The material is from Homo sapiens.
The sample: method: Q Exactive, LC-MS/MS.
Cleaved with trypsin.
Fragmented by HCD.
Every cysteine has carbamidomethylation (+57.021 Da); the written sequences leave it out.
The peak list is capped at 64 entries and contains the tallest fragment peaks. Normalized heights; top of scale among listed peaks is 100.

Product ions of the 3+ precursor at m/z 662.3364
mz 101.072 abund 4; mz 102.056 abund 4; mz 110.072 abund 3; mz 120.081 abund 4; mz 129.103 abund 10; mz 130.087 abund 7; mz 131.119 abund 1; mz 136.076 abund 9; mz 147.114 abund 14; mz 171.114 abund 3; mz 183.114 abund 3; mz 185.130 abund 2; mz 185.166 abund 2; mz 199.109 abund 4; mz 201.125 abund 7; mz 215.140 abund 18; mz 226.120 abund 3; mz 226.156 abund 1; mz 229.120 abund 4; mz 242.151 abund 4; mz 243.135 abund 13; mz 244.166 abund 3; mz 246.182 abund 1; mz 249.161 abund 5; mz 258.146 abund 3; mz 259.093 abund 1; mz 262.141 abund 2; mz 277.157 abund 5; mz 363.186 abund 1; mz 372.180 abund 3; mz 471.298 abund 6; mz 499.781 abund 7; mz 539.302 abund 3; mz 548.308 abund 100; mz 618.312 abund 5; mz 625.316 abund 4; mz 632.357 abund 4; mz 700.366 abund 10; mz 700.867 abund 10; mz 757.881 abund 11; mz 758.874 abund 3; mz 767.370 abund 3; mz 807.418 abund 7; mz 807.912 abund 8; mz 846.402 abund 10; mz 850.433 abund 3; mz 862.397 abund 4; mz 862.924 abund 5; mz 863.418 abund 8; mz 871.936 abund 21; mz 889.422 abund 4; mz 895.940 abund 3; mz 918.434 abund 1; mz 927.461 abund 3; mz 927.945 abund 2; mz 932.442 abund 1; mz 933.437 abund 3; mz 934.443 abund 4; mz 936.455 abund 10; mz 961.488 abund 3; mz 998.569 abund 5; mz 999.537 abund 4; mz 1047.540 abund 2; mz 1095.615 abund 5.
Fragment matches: 147.114 y1 | 262.141 y2 | 363.186 y3 | 618.312 y6 | 889.422 y9 | 700.366 y14++ | 757.881 y15++ | 807.418 y16++ | 871.936 y17++ | 936.455 y18++ | 243.135 b2 | 372.180 b3 | 129.103 y1-H2O | 130.087 y1-NH3 | 862.924 y17-H2O++ | 863.418 y17-NH3++ | 927.461 y18-H2O++ | 927.945 y18-NH3++ | 215.140 a2 | 102.056 immonium E | 700.867 y14++ 13C | 807.912 y16++ 13C
Rank 1: IEEVDSRIGPPSSPSATDK (confidence 0.99)
Modifications: none; Molecular formula: C83H137N23O33; Theoretical neutral mass: 1983.9749 Da; Error: +6.3 ppm; Share of listed intensity explained: 41%